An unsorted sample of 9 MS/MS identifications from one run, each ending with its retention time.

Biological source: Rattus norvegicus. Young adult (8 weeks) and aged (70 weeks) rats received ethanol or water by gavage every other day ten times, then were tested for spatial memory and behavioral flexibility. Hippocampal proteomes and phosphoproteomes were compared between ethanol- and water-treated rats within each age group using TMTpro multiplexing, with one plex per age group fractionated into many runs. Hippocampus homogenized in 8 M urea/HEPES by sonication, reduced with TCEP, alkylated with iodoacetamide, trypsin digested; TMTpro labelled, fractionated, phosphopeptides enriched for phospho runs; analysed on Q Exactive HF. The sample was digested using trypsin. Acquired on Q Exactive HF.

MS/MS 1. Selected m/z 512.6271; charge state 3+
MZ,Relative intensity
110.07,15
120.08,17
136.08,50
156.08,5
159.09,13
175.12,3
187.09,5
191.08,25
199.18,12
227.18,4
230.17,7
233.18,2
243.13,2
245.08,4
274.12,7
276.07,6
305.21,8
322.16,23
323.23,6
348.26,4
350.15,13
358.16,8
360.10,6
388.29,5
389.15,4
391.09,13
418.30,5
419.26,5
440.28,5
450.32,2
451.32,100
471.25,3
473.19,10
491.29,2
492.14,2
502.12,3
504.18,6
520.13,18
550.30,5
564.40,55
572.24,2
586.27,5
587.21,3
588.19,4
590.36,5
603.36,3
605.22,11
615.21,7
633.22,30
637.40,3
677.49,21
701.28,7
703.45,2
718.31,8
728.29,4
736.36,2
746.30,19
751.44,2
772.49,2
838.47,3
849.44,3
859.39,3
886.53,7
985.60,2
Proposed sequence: IC[+57.0215]DDELILIK[+304.2071] - confident
Labelled peaks: 451.32 (y_1 +K[+304.2071]), 564.40 (y_2 +I), 677.49 (y_3 +L), 274.12 (b_2 +IC[+57.0215]), 389.15 (b_3 +D), 504.18 (b_4 +D), 633.22 (b_5 +E), 746.30 (b_6 +L), 859.39 (b_7 +I), 615.21 (b_5-H2O), 728.29 (b_6-H2O), 605.22 (a_5), 718.31 (a_6), 358.16 (internal DEL), 360.10 (internal DDE), 391.09 (internal C[+57.0215]DD), 471.25 (internal DELI), 473.19 (internal DDEL), 520.13 (internal C[+57.0215]DDE), 305.21 (cleaved tag)
Elution time: 78.7 minutes

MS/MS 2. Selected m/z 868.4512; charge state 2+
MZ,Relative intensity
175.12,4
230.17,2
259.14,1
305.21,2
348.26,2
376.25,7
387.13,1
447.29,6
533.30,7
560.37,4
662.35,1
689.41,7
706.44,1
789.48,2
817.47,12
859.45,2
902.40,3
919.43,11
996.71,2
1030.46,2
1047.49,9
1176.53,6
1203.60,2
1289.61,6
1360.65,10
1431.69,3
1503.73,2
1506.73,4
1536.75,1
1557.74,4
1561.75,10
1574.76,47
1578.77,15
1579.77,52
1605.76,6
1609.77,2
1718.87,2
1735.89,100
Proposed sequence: [+304.2071]-AALEQPC[+57.0215]EGSLTR - confident
Labelled peaks: 175.12 (y_1 +R), 533.30 (y_5), 662.35 (y_6 +E), 919.43 (y_8 +PC[+57.0215]), 1047.49 (y_9 +Q), 1176.53 (y_10 +E), 1289.61 (y_11 +L), 1360.65 (y_12 +A), 376.25 (b_1 +[+304.2071]-A), 447.29 (b_2 +A), 560.37 (b_3 +L), 689.41 (b_4 +E), 817.47 (b_5 +Q), 1203.60 (b_8 +PC[+57.0215]E), 259.14 (y_2-NH3), 902.40 (y_8-NH3), 1030.46 (y_9-NH3), 348.26 (a_1), 789.48 (a_5), 859.45 (precursor-H2O²⁺), 1735.89 (precursor), 387.13 (internal PC[+57.0215]E), 305.21 (cleaved tag)
Elution time: 45.9 minutes

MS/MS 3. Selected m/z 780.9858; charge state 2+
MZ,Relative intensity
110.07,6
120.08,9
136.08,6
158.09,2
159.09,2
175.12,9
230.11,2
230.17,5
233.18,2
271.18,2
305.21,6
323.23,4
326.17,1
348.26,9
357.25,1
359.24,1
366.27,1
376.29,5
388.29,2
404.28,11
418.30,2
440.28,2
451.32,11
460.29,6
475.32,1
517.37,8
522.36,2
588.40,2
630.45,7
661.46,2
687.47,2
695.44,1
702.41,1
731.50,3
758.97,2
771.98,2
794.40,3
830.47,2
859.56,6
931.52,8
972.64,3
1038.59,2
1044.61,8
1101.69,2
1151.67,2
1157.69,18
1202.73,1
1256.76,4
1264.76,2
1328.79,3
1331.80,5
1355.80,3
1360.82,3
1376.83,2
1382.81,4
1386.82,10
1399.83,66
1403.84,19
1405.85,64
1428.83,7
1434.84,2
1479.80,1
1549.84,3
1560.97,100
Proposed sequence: [+304.2071]-VLITQLETALR - confident
Labelled peaks: 175.12 (y_1 +R), 359.24 (y_3 +AL), 460.29 (y_4 +T), 702.41 (y_6 +LE), 830.47 (y_7 +Q), 931.52 (y_8 +T), 1044.61 (y_9 +I), 1157.69 (y_10 +L), 404.28 (b_1 +[+304.2071]-V), 517.37 (b_2 +L), 630.45 (b_3 +I), 731.50 (b_4 +T), 859.56 (b_5 +Q), 972.64 (b_6 +L), 1101.69 (b_7 +E), 1202.73 (b_8 +T), 158.09 (y_1-NH3), 271.18 (y_2-NH3), 376.29 (a_1), 771.98 (precursor-H2O²⁺), 1560.97 (precursor), 305.21 (cleaved tag)
Elution time: 92.4 minutes

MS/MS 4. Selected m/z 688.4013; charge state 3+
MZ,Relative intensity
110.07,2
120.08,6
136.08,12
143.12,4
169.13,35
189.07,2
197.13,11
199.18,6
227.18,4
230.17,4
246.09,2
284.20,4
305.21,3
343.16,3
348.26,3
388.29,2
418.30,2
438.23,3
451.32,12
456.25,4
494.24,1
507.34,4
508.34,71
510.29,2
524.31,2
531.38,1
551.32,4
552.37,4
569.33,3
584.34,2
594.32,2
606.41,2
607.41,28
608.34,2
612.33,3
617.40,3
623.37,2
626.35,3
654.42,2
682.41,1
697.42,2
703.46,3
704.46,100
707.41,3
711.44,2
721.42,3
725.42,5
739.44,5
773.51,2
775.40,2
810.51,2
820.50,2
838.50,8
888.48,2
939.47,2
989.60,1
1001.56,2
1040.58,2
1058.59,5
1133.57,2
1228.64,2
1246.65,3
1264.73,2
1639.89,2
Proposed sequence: ILGLGDLGVYGMGIPVGK[+304.2071] - confident
Labelled peaks: 451.32 (y_1 +K[+304.2071]), 508.34 (y_2 +G), 607.41 (y_3 +V), 704.46 (y_4 +P), 227.18 (b_2 +IL), 284.20 (b_3 +G), 569.33 (b_6 +LGD), 682.41 (b_7 +L), 739.44 (b_8 +G), 838.50 (b_9 +V), 1001.56 (b_10 +Y), 1058.59 (b_11 +G), 1246.65 (b_13 +MG), 551.32 (b_6-H2O), 721.42 (b_8-H2O), 820.50 (b_9-H2O), 1040.58 (b_11-H2O), 1228.64 (b_13-H2O), 199.18 (a_2), 654.42 (a_7), 711.44 (a_8), 810.51 (a_9), 169.13 (internal PV-CO), 189.07 (internal GM), 197.13 (internal PV), 246.09 (internal GMG), 343.16 (internal GLGD), 136.08 (imm(Y)), 305.21 (cleaved tag)
Elution time: 99.3 minutes

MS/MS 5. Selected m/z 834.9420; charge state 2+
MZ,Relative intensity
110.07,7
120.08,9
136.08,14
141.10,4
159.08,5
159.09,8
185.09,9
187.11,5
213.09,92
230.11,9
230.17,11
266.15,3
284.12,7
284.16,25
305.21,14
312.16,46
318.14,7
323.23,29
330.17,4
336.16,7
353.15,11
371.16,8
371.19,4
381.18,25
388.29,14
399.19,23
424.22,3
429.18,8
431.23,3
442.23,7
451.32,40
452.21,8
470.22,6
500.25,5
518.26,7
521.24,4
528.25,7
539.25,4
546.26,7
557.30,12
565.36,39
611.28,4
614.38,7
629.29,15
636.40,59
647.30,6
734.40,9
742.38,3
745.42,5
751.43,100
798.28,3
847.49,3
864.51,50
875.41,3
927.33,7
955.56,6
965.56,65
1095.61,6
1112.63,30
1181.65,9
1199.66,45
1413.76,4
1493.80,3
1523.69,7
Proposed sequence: SAPDVSFTIDANK[+304.2071] - confident
Labelled peaks: 451.32 (y_1 +K[+304.2071]), 565.36 (y_2 +N), 636.40 (y_3 +A), 751.43 (y_4 +D), 864.51 (y_5 +I), 965.56 (y_6 +T), 1112.63 (y_7 +F), 1199.66 (y_8 +S), 1413.76 (y_10 +DV), 159.08 (b_2 +SA), 371.16 (b_4 +PD), 470.22 (b_5 +V), 734.40 (y_4-NH3), 847.49 (y_5-NH3), 1095.61 (y_7-NH3), 1181.65 (y_8-H2O), 353.15 (b_4-H2O), 452.21 (b_5-H2O), 539.25 (b_6-H2O), 442.23 (a_5), 185.09 (internal PD-CO), 187.11 (internal VS), 213.09 (internal PD), 284.12 (internal APD), 312.16 (internal PDV), 318.14 (internal SFT-H2O), 330.17 (internal TID), 336.16 (internal SFT), 399.19 (internal PDVS), 546.26 (internal PDVSF), 647.30 (internal PDVSFT), 120.08 (imm(F)), 305.21 (cleaved tag)
Elution time: 62.6 minutes

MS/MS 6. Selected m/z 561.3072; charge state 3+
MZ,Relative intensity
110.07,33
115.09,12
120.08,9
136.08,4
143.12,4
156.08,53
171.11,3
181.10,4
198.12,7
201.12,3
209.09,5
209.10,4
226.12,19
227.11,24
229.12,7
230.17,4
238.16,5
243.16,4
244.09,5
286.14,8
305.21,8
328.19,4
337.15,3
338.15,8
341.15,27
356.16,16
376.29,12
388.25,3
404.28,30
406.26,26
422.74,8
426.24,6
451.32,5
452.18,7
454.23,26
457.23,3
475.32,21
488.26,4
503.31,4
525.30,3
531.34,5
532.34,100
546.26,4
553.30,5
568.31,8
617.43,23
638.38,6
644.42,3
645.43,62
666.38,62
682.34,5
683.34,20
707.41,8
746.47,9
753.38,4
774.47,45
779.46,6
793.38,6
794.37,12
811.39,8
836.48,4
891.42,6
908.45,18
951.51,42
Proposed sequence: [+304.2071]-VAGLEPQDLVEAH - confident
Labelled peaks: 156.08 (y_1 +H), 227.11 (y_2 +A), 356.16 (y_3 +E), 568.31 (y_5 +LV), 683.34 (y_6 +D), 811.39 (y_7 +Q), 908.45 (y_8 +P), 404.28 (b_1 +[+304.2071]-V), 475.32 (b_2 +A), 532.34 (b_3 +G), 645.43 (b_4 +L), 774.47 (b_5 +E), 209.10 (y_2-H2O), 338.15 (y_3-H2O), 793.38 (y_7-H2O), 794.37 (y_7-NH3), 891.42 (y_8-NH3), 376.29 (a_1), 617.43 (a_4), 746.47 (a_5), 143.12 (internal GL-CO), 171.11 (internal GL), 198.12 (internal PQ-CO), 201.12 (internal DL-CO), 226.12 (internal PQ), 229.12 (internal DL), 244.09 (internal QD), 328.19 (internal DLV), 341.15 (internal PQD), 454.23 (internal PQDL), 457.23 (internal DLVE), 553.30 (internal PQDLV), 682.34 (internal PQDLVE), 110.07 (imm(H)), 305.21 (cleaved tag)
Elution time: 74.7 minutes

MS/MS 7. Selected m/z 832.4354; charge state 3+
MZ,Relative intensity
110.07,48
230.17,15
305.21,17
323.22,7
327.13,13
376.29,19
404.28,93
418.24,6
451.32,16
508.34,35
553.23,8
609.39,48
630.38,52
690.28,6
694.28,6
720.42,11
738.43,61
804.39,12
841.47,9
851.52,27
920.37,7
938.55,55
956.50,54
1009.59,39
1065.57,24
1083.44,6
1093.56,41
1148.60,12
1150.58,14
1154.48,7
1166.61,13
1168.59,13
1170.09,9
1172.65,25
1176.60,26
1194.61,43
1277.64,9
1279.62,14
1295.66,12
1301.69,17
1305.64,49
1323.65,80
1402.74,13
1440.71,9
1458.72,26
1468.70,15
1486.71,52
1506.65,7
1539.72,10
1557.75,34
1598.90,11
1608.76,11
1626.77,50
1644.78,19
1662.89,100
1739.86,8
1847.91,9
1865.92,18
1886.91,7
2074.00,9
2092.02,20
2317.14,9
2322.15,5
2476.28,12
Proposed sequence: [+304.2071]-VPEPNN[+0.9840]HTEYASIETGK[+304.2071] - probable
Labelled peaks: 451.32 (y_1 +K[+304.2071]), 508.34 (y_2 +G), 609.39 (y_3 +T), 738.43 (y_4 +E), 851.52 (y_5 +I), 938.55 (y_6 +S), 1009.59 (y_7 +A), 1172.65 (y_8 +Y), 1301.69 (y_9 +E), 1402.74 (y_10 +T), 1865.92 (y_14), 2092.02 (y_16 +PE), 404.28 (b_1 +[+304.2071]-V), 630.38 (b_3 +PE), 841.47 (b_5 +PN), 956.50 (b_6 +N[+0.9840]), 1093.56 (b_7 +H), 1194.61 (b_8 +T), 1323.65 (b_9 +E), 1486.71 (b_10 +Y), 1557.75 (b_11 +A), 1644.78 (b_12 +S), 1886.91 (b_14 +IE), 720.42 (y_4-H2O), 1847.91 (y_14-H2O), 2074.00 (y_16-H2O), 1176.60 (b_8-H2O), 1305.64 (b_9-H2O), 1468.70 (b_10-H2O), 1626.77 (b_12-H2O), 1739.86 (b_13-H2O), 376.29 (a_1), 1065.57 (a_7), 1166.61 (a_8), 1295.66 (a_9), 1458.72 (a_10), 327.13 (internal PNN[+0.9840]), 553.23 (internal PEPNN[+0.9840]), 690.28 (internal PEPNN[+0.9840]H), 694.28 (internal PNN[+0.9840]HTE), 110.07 (imm(H)), 305.21 (cleaved tag)
Elution time: 51.7 minutes

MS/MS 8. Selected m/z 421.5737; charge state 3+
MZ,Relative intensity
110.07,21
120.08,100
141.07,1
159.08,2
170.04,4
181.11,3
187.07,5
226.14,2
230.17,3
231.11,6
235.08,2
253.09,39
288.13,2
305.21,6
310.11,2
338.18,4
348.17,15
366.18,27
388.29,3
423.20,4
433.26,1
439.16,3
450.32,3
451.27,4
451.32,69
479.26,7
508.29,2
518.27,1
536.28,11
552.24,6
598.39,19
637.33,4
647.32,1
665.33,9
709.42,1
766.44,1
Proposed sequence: HDIIGEFK[+304.2071] - confident
Labelled peaks: 451.32 (y_1 +K[+304.2071]), 598.39 (y_2 +F), 253.09 (b_2 +HD), 366.18 (b_3 +I), 479.26 (b_4 +I), 536.28 (b_5 +G), 665.33 (b_6 +E), 709.42 (y_3-H2O), 766.44 (y_4-H2O), 235.08 (b_2-H2O), 348.17 (b_3-H2O), 518.27 (b_5-H2O), 647.32 (b_6-H2O), 338.18 (a_3), 451.27 (a_4), 508.29 (a_5), 637.33 (a_6), 159.08 (internal GE-CO), 187.07 (internal GE), 110.07 (imm(H)), 120.08 (imm(F)), 305.21 (cleaved tag)
Elution time: 48.1 minutes

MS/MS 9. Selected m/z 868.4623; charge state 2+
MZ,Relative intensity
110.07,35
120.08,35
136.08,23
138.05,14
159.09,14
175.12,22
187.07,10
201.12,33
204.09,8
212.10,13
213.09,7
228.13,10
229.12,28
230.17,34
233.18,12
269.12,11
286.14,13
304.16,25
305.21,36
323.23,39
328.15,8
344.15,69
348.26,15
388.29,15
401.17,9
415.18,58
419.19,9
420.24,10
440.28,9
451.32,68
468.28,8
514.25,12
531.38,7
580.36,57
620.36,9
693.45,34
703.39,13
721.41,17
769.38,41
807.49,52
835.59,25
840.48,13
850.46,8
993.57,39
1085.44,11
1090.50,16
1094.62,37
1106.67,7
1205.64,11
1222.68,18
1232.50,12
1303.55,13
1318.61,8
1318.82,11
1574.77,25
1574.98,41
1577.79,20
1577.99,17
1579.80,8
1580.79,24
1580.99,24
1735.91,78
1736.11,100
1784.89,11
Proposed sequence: DIDAVQTWNLEK[+304.2071] - confident
Labelled peaks: 451.32 (y_1 +K[+304.2071]), 580.36 (y_2 +E), 693.45 (y_3 +L), 807.49 (y_4 +N), 993.57 (y_5 +W), 1094.62 (y_6 +T), 1222.68 (y_7 +Q), 229.12 (b_2 +DI), 344.15 (b_3 +D), 415.18 (b_4 +A), 514.25 (b_5 +V), 201.12 (a_2), 1735.91 (precursor), 286.14 (internal DAV), 159.09 (imm(W)), 305.21 (cleaved tag)
Elution time: 75.5 minutes